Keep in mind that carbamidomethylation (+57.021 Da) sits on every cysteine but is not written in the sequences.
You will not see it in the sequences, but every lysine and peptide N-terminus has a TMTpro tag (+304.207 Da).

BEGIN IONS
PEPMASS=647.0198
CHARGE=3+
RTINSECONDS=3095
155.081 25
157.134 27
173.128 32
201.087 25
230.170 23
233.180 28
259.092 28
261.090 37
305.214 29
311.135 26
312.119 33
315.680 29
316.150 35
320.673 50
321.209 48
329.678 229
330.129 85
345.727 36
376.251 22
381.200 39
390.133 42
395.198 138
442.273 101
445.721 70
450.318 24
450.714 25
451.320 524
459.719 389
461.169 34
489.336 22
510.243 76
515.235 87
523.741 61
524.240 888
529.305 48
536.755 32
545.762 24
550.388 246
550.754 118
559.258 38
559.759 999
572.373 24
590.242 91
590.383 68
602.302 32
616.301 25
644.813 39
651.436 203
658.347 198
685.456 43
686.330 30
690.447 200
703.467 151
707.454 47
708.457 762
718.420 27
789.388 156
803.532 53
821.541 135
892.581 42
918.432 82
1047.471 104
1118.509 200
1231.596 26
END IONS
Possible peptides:
1) HSEMEEAIGTVK [secure, 99%]
Molecular formula: C71[13C]14H141N17[15N]4O27S
Precursor mass error: -0.1 ppm
Matched intensity: 85%
Backbone bonds with an ion: 11 of 11
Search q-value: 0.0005
From protein: Serine/threonine-protein kinase MRCK beta (Cdc42bpb, Q7TT50)
Organism: Mus musculus
Observed mass: 1938.038 Da
Peak annotations:
201.087  int EA
259.092  int EE
261.090  int EM
305.214  tag ion
312.119  int EEA-H2O
320.673  b3-H2O²⁺
329.678  b3²⁺
330.129  int EEA
345.727  y4-H2O²⁺
390.133  int EME
395.198  b4²⁺
442.273  b1
450.714  b5-H2O²⁺
451.320  y1
459.719  b5²⁺
461.169  int MEEA
515.235  b6-H2O²⁺
524.240  b6²⁺
529.305  b2
550.388  y2
550.754  b7-H2O²⁺
559.759  b7²⁺
616.301  b8²⁺
644.813  b9²⁺
651.436  y3
658.347  b3
686.330  b10-H2O²⁺
690.447  y4-H2O
708.457  y4
789.388  b4
803.532  y5-H2O
821.541  y5
892.581  y6
918.432  b5
1047.471  b6
1118.509  b7
1231.596  b8

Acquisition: Sampled organism(s): Mus musculus. Sample details: extract: streptavidin-enriched biotinylated proteins; fraction: fraction 4. The digest was prepared with trypsin. The fragmentation method was HCD.